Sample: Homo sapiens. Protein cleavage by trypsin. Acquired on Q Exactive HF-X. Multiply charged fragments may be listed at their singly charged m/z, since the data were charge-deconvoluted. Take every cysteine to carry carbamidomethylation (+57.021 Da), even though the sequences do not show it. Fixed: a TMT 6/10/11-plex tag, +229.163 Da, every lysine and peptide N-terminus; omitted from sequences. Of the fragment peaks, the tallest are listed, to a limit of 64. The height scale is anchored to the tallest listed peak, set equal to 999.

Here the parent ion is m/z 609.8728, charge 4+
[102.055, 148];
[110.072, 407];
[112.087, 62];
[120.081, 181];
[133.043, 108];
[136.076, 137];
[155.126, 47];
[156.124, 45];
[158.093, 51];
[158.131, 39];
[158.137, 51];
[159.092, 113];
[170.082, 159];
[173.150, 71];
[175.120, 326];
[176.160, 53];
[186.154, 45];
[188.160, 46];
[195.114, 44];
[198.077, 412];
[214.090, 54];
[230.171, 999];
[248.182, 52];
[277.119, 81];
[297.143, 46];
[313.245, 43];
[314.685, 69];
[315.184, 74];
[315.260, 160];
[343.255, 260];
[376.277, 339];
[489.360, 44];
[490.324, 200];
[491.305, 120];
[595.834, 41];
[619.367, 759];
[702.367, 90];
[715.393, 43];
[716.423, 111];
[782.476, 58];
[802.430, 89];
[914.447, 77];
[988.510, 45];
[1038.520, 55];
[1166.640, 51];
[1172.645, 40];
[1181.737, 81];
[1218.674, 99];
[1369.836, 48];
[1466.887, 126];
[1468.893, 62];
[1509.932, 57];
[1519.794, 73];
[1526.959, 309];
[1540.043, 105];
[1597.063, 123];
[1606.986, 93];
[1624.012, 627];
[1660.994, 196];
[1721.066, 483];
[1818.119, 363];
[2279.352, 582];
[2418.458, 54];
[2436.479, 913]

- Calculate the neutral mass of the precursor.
  It comes to 2435.462 Da, via (m/z − 1.00728) × 4.

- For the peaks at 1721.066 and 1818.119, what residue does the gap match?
  A gap of 97.053 fits proline (P), residue mass 97.053.

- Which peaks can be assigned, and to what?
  [(230.171, "tag ion"), (2436.479, "p"), (619.367, "b3"), (1624.012, "y11"), (1721.066, "y12"), (1818.119, "y13"), (175.120, "y1"), (1526.959, "y10"), (343.255, "b1"), (490.324, "b2"), (120.081, "immonium F"), (315.260, "a1"), (102.055, "immonium E"), (716.423, "b4"), (1606.986, "y11-NH3"), (112.087, "immonium R-NH3"), (1509.932, "y10-NH3"), (158.093, "y1-NH3"), (715.393, "y7")]

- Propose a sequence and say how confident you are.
  1) IFEPPPPKKQNGAIGR: 99%

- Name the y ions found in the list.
  y1, y7, y10, y11, y12 and y13.